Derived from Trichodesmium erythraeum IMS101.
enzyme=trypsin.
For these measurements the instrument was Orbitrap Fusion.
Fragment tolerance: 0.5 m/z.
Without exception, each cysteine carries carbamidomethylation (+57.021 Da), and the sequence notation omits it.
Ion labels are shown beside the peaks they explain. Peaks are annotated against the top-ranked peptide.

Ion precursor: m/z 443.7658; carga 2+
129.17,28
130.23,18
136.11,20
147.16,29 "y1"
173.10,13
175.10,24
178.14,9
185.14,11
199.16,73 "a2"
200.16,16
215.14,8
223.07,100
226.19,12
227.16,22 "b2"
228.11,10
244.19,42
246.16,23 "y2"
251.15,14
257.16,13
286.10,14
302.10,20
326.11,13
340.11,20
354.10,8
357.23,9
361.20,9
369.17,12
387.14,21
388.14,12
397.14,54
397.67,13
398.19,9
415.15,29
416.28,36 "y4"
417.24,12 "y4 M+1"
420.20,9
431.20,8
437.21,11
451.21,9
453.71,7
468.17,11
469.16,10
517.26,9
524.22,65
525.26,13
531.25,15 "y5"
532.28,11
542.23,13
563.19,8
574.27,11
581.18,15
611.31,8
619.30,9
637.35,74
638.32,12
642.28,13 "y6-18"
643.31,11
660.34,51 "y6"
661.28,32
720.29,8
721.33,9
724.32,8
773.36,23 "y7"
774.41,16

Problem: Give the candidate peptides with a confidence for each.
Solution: LIEDGLVK (99%)

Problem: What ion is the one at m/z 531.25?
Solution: The peak at m/z 531.25 comes from y5, that is, the last 5 residues (DGLVK), charge 1+.

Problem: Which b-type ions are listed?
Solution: b2.

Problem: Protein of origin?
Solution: Alcohol dehydrogenase, zinc-binding (Tery_2910, Q110J6), residues 274 to 281.

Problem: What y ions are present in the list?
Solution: y1, y2, y4, y5, y6 and y7.